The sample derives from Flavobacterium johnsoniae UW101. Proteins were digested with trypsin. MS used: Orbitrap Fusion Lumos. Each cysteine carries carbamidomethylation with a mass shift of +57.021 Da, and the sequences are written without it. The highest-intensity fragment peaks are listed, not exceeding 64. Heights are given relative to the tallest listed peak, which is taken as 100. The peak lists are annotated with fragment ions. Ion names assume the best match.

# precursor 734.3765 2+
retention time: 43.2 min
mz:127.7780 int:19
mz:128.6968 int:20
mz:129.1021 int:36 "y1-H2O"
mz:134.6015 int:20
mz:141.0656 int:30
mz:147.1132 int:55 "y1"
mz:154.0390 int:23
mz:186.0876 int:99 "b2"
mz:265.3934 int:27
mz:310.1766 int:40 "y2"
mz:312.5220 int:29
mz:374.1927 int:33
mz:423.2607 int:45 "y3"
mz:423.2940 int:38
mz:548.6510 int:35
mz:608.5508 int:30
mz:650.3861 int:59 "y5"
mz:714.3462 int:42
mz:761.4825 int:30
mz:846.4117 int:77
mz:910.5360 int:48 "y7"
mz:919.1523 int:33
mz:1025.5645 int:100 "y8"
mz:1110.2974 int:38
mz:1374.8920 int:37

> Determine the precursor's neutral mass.
Subtract 1.00728 from the m/z and multiply the result by 2: 1466.738 Da.

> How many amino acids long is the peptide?
Its length is 12 residues.

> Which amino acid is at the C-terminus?
K, that is, lysine.

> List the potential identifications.
ANEQDFLNLLYK (confidence 99%)

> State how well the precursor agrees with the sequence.
Calc. m/z 734.3775, error -1.4 ppm.